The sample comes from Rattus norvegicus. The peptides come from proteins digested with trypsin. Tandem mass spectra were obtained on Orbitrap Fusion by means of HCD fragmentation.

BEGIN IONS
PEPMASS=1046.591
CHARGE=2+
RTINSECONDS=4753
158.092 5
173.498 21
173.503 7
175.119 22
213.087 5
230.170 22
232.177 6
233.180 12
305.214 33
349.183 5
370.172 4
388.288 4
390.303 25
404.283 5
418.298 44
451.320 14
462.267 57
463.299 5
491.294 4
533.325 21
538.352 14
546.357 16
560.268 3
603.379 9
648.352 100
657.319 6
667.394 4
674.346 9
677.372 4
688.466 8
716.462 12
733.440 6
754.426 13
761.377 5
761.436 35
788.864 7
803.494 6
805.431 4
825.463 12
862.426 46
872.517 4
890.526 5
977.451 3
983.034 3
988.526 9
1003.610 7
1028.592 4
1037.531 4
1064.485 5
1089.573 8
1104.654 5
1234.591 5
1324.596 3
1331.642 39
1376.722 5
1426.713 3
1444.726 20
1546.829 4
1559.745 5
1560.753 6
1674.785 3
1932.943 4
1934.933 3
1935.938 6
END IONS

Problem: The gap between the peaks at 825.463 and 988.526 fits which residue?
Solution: Peak-to-peak difference 163.063; matches tyrosine (Y), residue mass 163.063.

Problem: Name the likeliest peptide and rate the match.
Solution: [+304.2071]-LQGLSSLTYASESK[+304.2071] [almost certain, 99%]

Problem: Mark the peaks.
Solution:
m/z 305.214: cleaved tag
m/z 390.303: a1
m/z 418.298: b1
m/z 451.320: y1
m/z 538.352: y2
m/z 546.357: b2
m/z 603.379: b3
m/z 667.394: y3
m/z 688.466: a4
m/z 716.462: b4
m/z 754.426: y4
m/z 803.494: b5
m/z 825.463: y5
m/z 872.517: b6-H2O
m/z 890.526: b6
m/z 988.526: y6
m/z 1003.610: b7
m/z 1089.573: y7
m/z 1104.654: b8
m/z 1376.722: y10
m/z 1546.829: y12
Likely interfering peptide: [+304.2071]-IDDIPGLSDTSPDLSSR, 2+, precursor 1046.54. Ions: y1 175.119, y3 349.183, y4 462.267, b2 533.325, b3 648.352, y6 674.346, y7 761.377, b4 761.436, y8 862.426, y9 977.451, b7 1028.592, y10 1064.485, y12 1234.591, y13 1331.642, y14 1444.726, y15 1559.745, y16 1674.785